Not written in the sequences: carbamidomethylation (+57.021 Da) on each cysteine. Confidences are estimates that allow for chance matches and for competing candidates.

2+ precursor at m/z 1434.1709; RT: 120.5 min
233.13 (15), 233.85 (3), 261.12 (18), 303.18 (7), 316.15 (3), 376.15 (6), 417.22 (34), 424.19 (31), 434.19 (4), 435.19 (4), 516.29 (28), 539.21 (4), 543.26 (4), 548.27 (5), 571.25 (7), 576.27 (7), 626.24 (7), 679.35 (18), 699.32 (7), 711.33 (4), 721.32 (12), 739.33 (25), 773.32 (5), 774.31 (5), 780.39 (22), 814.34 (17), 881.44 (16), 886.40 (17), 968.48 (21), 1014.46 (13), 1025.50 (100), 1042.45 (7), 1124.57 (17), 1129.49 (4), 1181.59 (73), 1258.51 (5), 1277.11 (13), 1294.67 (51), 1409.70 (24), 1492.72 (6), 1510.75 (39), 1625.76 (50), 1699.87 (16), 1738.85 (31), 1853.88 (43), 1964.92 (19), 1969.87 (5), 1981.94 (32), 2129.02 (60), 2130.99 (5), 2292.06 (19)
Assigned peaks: [(1025.50, "y9"), (1181.59, "y11"), (2129.02, "y19"), (1294.67, "y12"), (1625.76, "y15"), (1853.88, "y17"), (1510.75, "y14"), (417.22, "y3"), (1981.94, "y18"), (1738.85, "y16"), (424.19, "int. PYY"), (516.29, "y4"), (739.33, "b6"), (1409.70, "y13"), (780.39, "y6"), (968.48, "y8"), (1964.92, "y18-17"), (2292.06, "y20"), (679.35, "y5"), (261.12, "int. PY"), (886.40, "b7"), (814.34, "int. PYYFQD"), (1124.57, "y10"), (881.44, "y7"), (233.13, "int. PY-28"), (1014.46, "b8"), (721.32, "b6-18"), (576.27, "b5"), (699.32, "int. PYYFQ"), (303.18, "y2"), (571.25, "int. PYYF"), (376.15, "int. DPY"), (1492.72, "y14-18"), (1969.87, "b18-17"), (548.27, "a5"), (1129.49, "b9"), (711.33, "a6"), (539.21, "int. DPYY"), (316.15, "b3")]
ID: ISDPYYFQDLDTDLGVGSTTYVNQR
Estimated probability: 99%
PTMs: none | Elemental formula: C127H187N31O45 | Monoisotopic mass: 2866.3297 Da | Precursor mass error: -0.9 ppm | Share of listed intensity explained: 92% | Backbone bonds with an ion: 20 of 24 | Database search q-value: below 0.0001 | Taxon: Pseudomonas aeruginosa | Neutral mass: 2866.327 Da

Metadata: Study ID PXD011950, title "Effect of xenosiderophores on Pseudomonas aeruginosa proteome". The sample analysed here came from Pseudomonas aeruginosa PAO1. Digestion protease: trypsin. What were the spectra measured on? Q Exactive.